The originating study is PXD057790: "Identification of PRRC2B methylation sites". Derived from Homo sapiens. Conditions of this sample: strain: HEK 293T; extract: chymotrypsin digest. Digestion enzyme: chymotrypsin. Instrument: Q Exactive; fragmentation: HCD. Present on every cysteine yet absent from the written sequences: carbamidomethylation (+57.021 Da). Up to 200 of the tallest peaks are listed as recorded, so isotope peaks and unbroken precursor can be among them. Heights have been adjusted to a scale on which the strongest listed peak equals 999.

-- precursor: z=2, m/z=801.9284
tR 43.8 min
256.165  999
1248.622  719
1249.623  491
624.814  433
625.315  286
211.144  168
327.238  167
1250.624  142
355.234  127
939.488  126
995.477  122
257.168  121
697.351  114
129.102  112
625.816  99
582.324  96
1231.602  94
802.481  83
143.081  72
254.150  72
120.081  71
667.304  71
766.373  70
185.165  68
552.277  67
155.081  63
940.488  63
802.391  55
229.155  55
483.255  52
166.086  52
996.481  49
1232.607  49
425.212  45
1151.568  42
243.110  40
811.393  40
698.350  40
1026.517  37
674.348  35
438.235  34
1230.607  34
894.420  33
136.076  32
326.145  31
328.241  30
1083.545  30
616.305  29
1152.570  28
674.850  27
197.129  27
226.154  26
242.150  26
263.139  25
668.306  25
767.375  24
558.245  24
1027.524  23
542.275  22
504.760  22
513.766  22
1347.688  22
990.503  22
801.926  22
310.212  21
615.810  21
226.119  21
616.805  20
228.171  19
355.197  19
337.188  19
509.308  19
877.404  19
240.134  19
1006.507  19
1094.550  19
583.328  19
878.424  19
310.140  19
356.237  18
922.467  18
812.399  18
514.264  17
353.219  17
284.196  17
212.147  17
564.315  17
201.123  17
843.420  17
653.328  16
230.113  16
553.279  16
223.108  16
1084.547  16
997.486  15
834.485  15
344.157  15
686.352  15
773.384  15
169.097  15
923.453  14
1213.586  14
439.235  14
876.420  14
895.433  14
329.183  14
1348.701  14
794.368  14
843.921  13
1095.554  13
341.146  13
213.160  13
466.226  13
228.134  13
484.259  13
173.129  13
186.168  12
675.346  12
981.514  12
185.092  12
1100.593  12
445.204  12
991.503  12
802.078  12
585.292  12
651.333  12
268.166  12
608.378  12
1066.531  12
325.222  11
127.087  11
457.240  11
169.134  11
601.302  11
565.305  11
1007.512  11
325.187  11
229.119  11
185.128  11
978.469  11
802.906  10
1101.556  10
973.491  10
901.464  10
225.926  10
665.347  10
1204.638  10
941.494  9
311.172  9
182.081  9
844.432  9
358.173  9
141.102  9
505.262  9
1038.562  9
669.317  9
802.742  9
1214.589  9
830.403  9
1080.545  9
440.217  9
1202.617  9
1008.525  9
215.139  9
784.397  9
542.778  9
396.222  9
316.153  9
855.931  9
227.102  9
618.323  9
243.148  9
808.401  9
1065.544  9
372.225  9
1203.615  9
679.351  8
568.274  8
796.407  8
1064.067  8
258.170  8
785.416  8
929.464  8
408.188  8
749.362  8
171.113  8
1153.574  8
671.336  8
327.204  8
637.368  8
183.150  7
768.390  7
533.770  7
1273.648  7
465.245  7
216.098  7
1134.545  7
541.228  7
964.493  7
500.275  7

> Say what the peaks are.
120.08 imm. F, 127.09 PG-CO internal, 143.08 b2, 155.08 PG internal, 166.09 y1, 169.13 VP-CO internal, 173.13 VT-CO internal, 185.13 AL internal, 185.17 LV-CO internal, 186.17 LV-CO internal isotope, 197.13 VP internal, 201.12 VT internal, 213.16 LV internal, 223.11 y2, 228.13 QV internal, 228.17 a3, 230.11 TQ internal, 254.15 VPG internal, 256.17 b3, 257.17 b3 isotope, 258.17 b3 2nd isotope, 284.20 ALV internal, 310.14 y3, 310.21 LVP internal, 311.17 VTQ-H2O internal, 327.24 a4, 328.24 a4 isotope, 329.18 VTQ internal, 353.22 VPGV internal, 355.20 PGVT internal, 355.23 b4, 356.24 b4 isotope, 358.17 DNK internal, 438.24 y4, 439.24 y4 isotope, 445.20 DNKS internal, 457.24 VDNK internal, 483.26 PGVTQ internal, 484.26 PGVTQ internal isotope, 509.31 b6, 552.28 y5, 553.28 y5 isotope, 582.32 PGVTQV internal, 583.33 PGVTQV internal isotope, 608.38 b7, 615.81 y12-H2O++, 616.31 y12-NH3++, 616.81 y12-NH3++ isotope, 624.81 y12++, 625.32 y12++ isotope, 625.82 y12++ 2nd isotope, 665.35 y13-H2O++, 667.30 y6, 668.31 y6 isotope, 674.35 y13++, 674.85 y13++ isotope, 675.35 y13++ 2nd isotope, 766.37 y7, 767.38 y7 isotope, 801.93 p++, 876.42 y8-H2O, 877.40 y8-NH3, 995.48 y9, 996.48 y9 isotope, 997.49 y9 2nd isotope, 1094.55 y10, 1095.55 y10 isotope, 1134.55 y11-NH3, 1151.57 y11, 1152.57 y11 isotope, 1153.57 y11 2nd isotope, 1230.61 y12-H2O, 1231.60 y12-NH3, 1232.61 y12-NH3 isotope, 1248.62 y12, 1249.62 y12 isotope, 1250.62 y12 2nd isotope, 1347.69 y13, 1348.70 y13 isotope

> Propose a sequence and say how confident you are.
AALVPGVTQVDNKSGF 99%